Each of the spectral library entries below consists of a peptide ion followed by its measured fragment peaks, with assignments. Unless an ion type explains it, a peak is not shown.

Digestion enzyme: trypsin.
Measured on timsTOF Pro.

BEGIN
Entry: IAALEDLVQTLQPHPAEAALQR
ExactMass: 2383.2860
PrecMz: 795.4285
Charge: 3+
256.167 132 "b3"
341.250 148 "a4"
369.248 114 "b4"
385.201 259 "internal AALE"
429.191 115 "internal ALED"
496.760 147 "y9++"
545.291 311 "y10++"
545.789 366 "y10++ M+1"
600.304 148 "y11-H2O++"
600.813 105 "y11-NH3++"
609.317 331 "y11++"
613.311 386 "b6"
665.857 190 "y12++"
716.379 608 "y13++"
726.397 445 "b7"
780.407 885 "y14++"
789.772 100 "parent-NH3+++"
825.456 195 "b8"
829.944 999 "y15++"
838.425 84 "y8-NH3"
855.453 362 "y8"
886.486 167 "y16++"
886.986 281 "y16++ M+1"
935.493 121 "y17-NH3++"
943.995 789 "y17++"
953.524 110 "b9"
1000.011 273 "y18-NH3++"
1008.515 638 "y18++"
1009.017 948 "y18++ M+1"
1065.055 250 "y19++"
1089.574 394 "y10"
1100.594 153 "y20++"
1150.645 86 "b11-NH3"
END
Certainty: firm, 99%

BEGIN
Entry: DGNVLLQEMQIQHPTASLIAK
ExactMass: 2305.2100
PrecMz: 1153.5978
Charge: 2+
327.200 465 "internal NVL"
386.164 484 "b4"
454.294 592 "internal VLLQ"
602.388 337 "y6"
612.326 503 "b6"
800.477 694 "y8"
852.409 376 "b8-NH3"
904.481 853 "y16++"
937.534 999 "y9"
952.515 751 "y17-NH3++"
972.463 815 "a9"
1000.464 344 "b9"
1065.589 477 "y10"
1080.538 573 "b20++"
1145.095 407 "parent-NH3++"
END
Certainty: firm, 99%

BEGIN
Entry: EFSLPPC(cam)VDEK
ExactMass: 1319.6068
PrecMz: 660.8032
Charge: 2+
249.120 64 "a2"
259.106 40 "b2-H2O"
260.102 12 "internal C(cam)V"
276.151 13 "y2"
277.115 39 "b2"
336.149 11 "a3"
346.135 162 "b3-H2O"
364.146 90 "b3"
391.175 15 "y3"
422.691 112 "y7++"
449.234 27 "a4"
454.206 40 "internal PPC(cam)V"
459.218 41 "b4-H2O"
472.178 36 "internal PC(cam)VD"
477.231 15 "b4"
490.242 13 "y4"
569.232 99 "internal PPC(cam)VD"
650.273 46 "y5"
698.270 38 "internal PPC(cam)VDE"
729.315 14 "y6-H2O"
747.324 228 "y6"
826.366 37 "y7-H2O"
844.377 999 "y7"
957.462 55 "y8"
1044.491 107 "y9"
END
Certainty: firm, 99%

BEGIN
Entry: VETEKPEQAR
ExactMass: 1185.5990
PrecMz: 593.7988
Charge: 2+
229.114 50 "b2"
459.210 61 "b4"
470.736 52 "y8-H2O++"
479.746 180 "y8++"
585.296 196 "parent-NH3++"
600.304 999 "y5"
711.373 70 "y6-NH3"
728.393 322 "y6"
857.434 332 "y7"
958.485 235 "y8"
1087.525 107 "y9"
END
Certainty: firm, 99%